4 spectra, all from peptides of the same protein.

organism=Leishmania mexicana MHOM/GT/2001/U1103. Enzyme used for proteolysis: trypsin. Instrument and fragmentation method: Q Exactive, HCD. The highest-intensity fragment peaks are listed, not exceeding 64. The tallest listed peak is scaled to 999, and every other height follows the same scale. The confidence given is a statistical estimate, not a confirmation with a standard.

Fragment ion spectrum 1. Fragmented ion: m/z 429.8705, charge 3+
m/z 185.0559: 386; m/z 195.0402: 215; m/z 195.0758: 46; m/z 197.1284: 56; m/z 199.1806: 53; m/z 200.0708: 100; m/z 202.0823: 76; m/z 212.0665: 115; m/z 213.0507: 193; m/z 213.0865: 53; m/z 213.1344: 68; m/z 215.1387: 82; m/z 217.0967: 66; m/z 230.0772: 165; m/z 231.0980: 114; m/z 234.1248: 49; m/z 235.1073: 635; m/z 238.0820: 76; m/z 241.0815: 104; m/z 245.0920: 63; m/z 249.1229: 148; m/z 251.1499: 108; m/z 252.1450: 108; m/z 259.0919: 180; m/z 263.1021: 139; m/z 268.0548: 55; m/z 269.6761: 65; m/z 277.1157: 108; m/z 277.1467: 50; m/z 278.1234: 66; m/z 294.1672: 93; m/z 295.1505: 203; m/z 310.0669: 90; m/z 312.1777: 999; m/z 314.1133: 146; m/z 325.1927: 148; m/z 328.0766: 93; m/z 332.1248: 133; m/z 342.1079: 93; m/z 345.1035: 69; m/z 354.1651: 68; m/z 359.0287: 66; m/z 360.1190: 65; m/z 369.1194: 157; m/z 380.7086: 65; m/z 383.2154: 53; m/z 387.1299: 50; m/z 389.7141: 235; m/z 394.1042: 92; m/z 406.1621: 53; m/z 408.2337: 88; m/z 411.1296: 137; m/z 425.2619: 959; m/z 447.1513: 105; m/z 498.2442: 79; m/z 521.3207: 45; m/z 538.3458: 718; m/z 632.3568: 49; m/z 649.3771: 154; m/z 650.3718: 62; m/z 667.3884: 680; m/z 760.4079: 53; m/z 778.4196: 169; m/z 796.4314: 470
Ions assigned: 202.0823 a2+ | 212.0665 b2-H2O+ | 213.0507 b2-NH3+ | 213.1344 y3++ | 230.0772 b2+ | 231.0980 int(EE-CO) | 235.1073 int(DF-CO) | 241.0815 int(EE-H2O) | 249.1229 int(FE-CO) | 251.1499 int(LH) | 259.0919 int(EE) | 263.1021 int(DF) | 269.6761 y4++ | 277.1157 int(FE) | 294.1672 y2-H2O+ | 295.1505 y2-NH3+ | 312.1777 y2+ | 325.1927 y5-H2O++ | 328.0766 b3-NH3+ | 345.1035 b3+ | 389.7141 y6-H2O++ | 406.1621 int(FEE) | 408.2337 y3-NH3+ | 425.2619 y3+ | 521.3207 y4-NH3+ | 538.3458 y4+ | 649.3771 y5-H2O+ | 667.3884 y5+ | 778.4196 y6-H2O+ | 796.4314 y6+
Matches: {"DNDFEELLHR": "99%"}

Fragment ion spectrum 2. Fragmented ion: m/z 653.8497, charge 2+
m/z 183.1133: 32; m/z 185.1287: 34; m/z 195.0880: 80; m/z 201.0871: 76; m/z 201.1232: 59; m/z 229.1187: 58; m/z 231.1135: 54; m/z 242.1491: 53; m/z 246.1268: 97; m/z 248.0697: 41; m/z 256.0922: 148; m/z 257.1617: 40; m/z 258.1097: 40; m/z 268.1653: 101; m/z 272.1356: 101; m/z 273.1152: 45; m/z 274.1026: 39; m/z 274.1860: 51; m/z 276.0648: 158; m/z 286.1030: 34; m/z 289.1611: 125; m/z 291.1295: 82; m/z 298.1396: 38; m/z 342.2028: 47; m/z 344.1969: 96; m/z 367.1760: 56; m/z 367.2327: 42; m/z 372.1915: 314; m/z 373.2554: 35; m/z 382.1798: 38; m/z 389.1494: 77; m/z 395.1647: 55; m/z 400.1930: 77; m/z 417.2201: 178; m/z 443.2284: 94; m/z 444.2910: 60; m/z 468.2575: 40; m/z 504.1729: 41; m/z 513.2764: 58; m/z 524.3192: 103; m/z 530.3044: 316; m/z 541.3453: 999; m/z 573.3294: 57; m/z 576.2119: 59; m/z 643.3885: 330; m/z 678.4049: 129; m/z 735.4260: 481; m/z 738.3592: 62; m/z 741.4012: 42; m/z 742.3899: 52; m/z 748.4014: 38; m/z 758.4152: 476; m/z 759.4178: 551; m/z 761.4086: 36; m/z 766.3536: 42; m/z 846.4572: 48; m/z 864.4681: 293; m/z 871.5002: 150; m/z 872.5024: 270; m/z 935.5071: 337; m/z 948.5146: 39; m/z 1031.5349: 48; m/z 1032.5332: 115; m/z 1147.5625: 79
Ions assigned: 231.1135 a2+ | 257.1617 y2-NH3+ | 258.1097 int(AEG) | 268.1653 int(PAV) | 274.1860 y2+ | 344.1969 a3+ | 367.2327 int(PAVV) | 372.1915 b3+ | 373.2554 y3+ | 395.1647 int(AEGH) | 443.2284 b4+ | 444.2910 y4+ | 468.2575 y9++ | 524.3192 y5-NH3+ | 541.3453 y5+ | 678.4049 y6+ | 735.4260 y7+ | 738.3592 a7+ | 766.3536 b7+ | 846.4572 y8-H2O+ | 864.4681 y8+ | 935.5071 y9+
Matches: {"[-17.0265]-QFIAEGHPAVVR": "99%"}
Further peaks fit a co-eluting peptide: GTDC[+57.0215]LDILQNR, 2+, precursor 652.82. Ions: 274.1026 b3+ | 289.1611 y2+ | 417.2201 y3+ | 530.3044 y4+ | 643.3885 y5+ | 758.4152 y6+ | 871.5002 y7+ | 1031.5349 y8+

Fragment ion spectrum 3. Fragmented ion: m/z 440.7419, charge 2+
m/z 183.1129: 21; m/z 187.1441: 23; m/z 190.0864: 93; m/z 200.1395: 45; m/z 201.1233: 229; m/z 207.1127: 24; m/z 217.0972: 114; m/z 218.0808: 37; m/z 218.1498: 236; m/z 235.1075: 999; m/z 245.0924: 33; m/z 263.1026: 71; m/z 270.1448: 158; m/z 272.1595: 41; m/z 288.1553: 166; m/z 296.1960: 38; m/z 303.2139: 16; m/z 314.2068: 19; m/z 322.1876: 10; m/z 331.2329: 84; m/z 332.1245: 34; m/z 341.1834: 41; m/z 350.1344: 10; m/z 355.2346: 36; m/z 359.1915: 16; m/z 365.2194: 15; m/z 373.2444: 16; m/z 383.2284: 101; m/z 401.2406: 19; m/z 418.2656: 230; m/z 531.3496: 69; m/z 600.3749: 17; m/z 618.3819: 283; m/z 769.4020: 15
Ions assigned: 200.1395 y2-H2O+ | 201.1233 y2-NH3+ | 218.1498 y2+ | 235.1075 a2+ | 245.0924 b2-H2O+ | 263.1026 b2+ | 270.1448 int(SIS-H2O) | 272.1595 int(SLA) | 288.1553 int(SIS) | 314.2068 y3-NH3+ | 331.2329 y3+ | 332.1245 b3-H2O+ | 350.1344 b3+ | 383.2284 y7++ | 401.2406 y4-NH3+ | 418.2656 y4+ | 531.3496 y5+ | 600.3749 y6-H2O+ | 618.3819 y6+
Matches: {"DFSISLAK": "99%"}

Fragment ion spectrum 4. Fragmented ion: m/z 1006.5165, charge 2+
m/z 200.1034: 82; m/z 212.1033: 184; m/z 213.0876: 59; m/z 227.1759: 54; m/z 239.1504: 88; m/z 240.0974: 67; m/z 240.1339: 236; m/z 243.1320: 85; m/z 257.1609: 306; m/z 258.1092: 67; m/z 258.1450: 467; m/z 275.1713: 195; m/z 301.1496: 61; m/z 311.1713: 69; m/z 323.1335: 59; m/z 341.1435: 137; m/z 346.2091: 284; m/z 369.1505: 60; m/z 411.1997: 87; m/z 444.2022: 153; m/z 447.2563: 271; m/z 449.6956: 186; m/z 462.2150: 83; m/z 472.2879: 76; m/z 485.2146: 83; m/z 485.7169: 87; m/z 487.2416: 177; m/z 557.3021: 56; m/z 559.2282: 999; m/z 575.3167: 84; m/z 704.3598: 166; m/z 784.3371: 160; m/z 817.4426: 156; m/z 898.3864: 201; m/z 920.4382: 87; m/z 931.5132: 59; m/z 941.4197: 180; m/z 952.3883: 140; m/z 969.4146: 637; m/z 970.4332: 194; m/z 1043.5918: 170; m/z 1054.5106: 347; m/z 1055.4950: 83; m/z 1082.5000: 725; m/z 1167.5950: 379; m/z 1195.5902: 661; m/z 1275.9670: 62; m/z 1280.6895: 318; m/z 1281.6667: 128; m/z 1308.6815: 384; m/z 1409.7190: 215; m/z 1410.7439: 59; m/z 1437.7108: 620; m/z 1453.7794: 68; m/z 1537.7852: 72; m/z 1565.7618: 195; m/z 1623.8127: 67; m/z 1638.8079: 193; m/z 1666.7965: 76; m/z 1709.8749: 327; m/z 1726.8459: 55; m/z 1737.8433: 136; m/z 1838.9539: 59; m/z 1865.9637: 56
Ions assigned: 200.1034 int(AQ) | 213.0876 int(DP) | 227.1759 int(LL) | 240.0974 int(EQ-H2O) | 243.1320 int(LE) | 257.1609 y2-H2O+ | 258.1092 int(EQ) | 258.1450 y2-NH3+ | 275.1713 y2+ | 301.1496 int(QTA) | 341.1435 int(DPQ) | 346.2091 y3+ | 411.1997 int(PQNA) | 444.2022 b3+ | 447.2563 y4+ | 485.2146 b8++ | 485.7169 b8++ M+1 | 557.3021 y5-H2O+ | 559.2282 b4+ | 575.3167 y5+ | 704.3598 y6+ | 784.3371 b6+ | 817.4426 y7+ | 898.3864 b7+ | 941.4197 a8+ | 952.3883 b8-NH3+ | 969.4146 b8+ | 1043.5918 y9+ | 1054.5106 a9+ | 1082.5000 b9+ | 1167.5950 a10+ | 1195.5902 b10+ | 1308.6815 b11+ | 1409.7190 a12+ | 1437.7108 b12+ | 1453.7794 y13+ | 1537.7852 a13+ | 1565.7618 b13+ | 1666.7965 b14+ | 1737.8433 b15+ | 1838.9539 y16+
Matches: {"[+42.0106]-MNRDPQNALLLEQTAQK": "99%"}

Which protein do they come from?
EF-hand domain-containing protein (LMXM_33_2950, E9B584).

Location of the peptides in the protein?
MNRDPQNALLLEQTAQK (1-17), QFIAEGHPAVVR (132-143), DFSISLAK (207-214), DNDFEELLHR (406-415).

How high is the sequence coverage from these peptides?
Covered: 47 of 422 residues = 11%.